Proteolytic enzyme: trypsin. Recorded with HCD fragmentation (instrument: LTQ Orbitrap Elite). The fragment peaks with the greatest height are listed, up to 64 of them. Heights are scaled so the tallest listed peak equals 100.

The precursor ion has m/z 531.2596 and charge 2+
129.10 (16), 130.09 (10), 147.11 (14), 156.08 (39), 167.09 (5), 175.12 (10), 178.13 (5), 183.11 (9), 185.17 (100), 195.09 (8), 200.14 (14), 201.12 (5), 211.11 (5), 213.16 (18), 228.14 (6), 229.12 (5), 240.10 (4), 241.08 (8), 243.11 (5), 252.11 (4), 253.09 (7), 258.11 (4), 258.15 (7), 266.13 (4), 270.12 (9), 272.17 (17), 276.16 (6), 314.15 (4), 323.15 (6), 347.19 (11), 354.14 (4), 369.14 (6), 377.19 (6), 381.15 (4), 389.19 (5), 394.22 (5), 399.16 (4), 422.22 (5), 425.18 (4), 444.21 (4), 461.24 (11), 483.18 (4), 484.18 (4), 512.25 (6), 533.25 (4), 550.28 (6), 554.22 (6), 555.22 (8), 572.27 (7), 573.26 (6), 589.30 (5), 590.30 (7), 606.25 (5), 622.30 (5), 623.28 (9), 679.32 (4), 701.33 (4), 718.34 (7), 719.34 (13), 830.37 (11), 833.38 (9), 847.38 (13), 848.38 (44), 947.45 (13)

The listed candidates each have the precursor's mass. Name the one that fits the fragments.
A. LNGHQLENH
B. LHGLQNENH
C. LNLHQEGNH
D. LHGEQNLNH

A - LNGHQLENH. The b and y ions that match come to 8 for A, 3 for B, 3 for C and 3 for D.

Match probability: 99%
Fragment assignments: 156.08 -> y1, 200.14 -> a2, 211.11 -> b2-NH3, 228.14 -> b2, 252.11 -> y2-H2O, 253.09 -> y2-NH3, 270.12 -> y2, 323.15 -> internal-GHQ, 389.19 -> y6(2+), 394.22 -> a4, 399.16 -> y3, 422.22 -> b4, 512.25 -> y4, 533.25 -> b5-NH3, 550.28 -> b5, 622.30 -> y5-H2O, 623.28 -> y5-NH3